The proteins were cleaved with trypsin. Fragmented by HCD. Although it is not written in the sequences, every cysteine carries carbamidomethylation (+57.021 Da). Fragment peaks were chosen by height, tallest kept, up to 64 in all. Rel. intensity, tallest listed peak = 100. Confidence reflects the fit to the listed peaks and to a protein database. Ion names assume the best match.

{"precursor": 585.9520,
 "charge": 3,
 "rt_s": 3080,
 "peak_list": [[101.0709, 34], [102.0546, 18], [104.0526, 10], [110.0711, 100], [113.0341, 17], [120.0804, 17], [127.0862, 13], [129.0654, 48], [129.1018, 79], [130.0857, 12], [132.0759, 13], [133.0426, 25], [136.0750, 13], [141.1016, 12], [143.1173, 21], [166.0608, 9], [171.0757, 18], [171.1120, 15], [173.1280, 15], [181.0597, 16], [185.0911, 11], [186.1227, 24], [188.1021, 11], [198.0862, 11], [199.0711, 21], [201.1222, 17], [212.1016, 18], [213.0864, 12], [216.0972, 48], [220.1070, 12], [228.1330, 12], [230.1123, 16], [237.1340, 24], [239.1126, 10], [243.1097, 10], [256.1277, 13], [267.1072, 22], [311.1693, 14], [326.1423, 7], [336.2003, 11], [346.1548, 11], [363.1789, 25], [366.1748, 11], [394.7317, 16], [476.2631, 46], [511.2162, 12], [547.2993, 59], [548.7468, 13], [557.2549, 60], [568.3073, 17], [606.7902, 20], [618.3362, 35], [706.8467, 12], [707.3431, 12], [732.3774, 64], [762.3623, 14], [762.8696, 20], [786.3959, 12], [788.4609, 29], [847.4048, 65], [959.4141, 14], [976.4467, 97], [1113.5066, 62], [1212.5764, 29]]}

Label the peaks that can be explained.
{"y3+ +RGM": 363.1789, "y4+ +I": 476.2631, "y5+ +A": 547.2993, "y6+ +A": 618.3362, "y7+ +N": 732.3774, "y8+ +D": 847.4048, "y9+ +E": 976.4467, "y10+ +H": 1113.5066, "y10++": 557.2549, "y11+ +V": 1212.5764, "y11++": 606.7902, "y13++ +TV": 706.8467, "b2+ +TN": 216.0972, "y3-NH3+": 346.1548, "y9-NH3+": 959.4141, "y10-NH3++": 548.7468, "y14-NH3++": 762.3623, "b2-H2O+": 198.0862, "b2-NH3+": 199.0711, "b3-H2O+": 326.1423, "a2+": 188.1021, "int(TV-CO)": 173.1280, "int(TV)": 201.1222, "int(QT-H2O)": 212.1016, "int(QT)": 230.1123, "int(VH)": 237.1340, "int(HE-CO)": 239.1126, "int(NQ)": 243.1097, "int(HE)": 267.1072, "int(VVH)": 336.2003, "int(VHE)": 366.1748, "immonium Q": 101.0709, "immonium E": 102.0546, "immonium M": 104.0526, "immonium H": 110.0711, "y13++ isotope": 707.3431, "y14-NH3++ isotope": 762.8696}

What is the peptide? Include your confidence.
TNQTVVHEDNAAIRGM
Confidence: 99%
Not ruled out: none found

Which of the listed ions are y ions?
y3, y4, y5, y6, y7, y8, y9, y10, y11 and y13.

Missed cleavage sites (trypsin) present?
The sequence shows 1: after R14.

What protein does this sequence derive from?
Large ribosomal subunit protein uL30 (rpmD, P19947), residues 31 to 46.